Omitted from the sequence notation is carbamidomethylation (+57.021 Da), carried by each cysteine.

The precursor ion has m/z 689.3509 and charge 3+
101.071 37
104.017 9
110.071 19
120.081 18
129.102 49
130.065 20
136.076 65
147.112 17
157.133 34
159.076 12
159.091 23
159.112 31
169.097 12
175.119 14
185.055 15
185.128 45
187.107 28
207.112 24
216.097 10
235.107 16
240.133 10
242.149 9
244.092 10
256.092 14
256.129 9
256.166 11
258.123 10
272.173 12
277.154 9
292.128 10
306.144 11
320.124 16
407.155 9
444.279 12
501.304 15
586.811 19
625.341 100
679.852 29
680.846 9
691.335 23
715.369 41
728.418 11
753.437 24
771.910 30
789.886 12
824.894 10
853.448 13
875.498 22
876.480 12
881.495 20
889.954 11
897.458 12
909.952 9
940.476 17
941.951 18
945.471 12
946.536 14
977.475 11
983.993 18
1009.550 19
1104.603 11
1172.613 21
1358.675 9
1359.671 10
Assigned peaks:
mz,ion
101.071,imm. Q
136.076,imm. Y
157.133,int. LA-CO
159.091,imm. W
159.112,a2
169.097,b2-H2O
175.119,y1
185.128,int. LA
187.107,b2
256.129,b3-H2O
258.123,int. AW
272.173,y2
277.154,int. YL
292.128,int. YQ
586.811,y10^2
625.341,y6
679.852,y11^2
715.369,y12^2
753.437,y7
771.910,y13^2
789.886,b14-NH3^2
853.448,y14^2
881.495,y8
940.476,y16^2
983.993,y17^2
1009.550,y9
1172.613,y10
Call: VSSSYLAWYQQKPGQAPR (confidence 0.99)
Mass error: -3.5 ppm; Cleavages seen: 13 of 17; Source protein: Immunoglobulin kappa variable 3-20 (IGKV3-20, P01619); Organism: Homo sapiens; Neutral mass: 2065.031 Da; Residues the ladder does not order: P13-A16

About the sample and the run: Species of origin: Homo sapiens. Conditions of this sample: material: ejaculated spermatozoa. For these spectra the fragmentation method was HCD.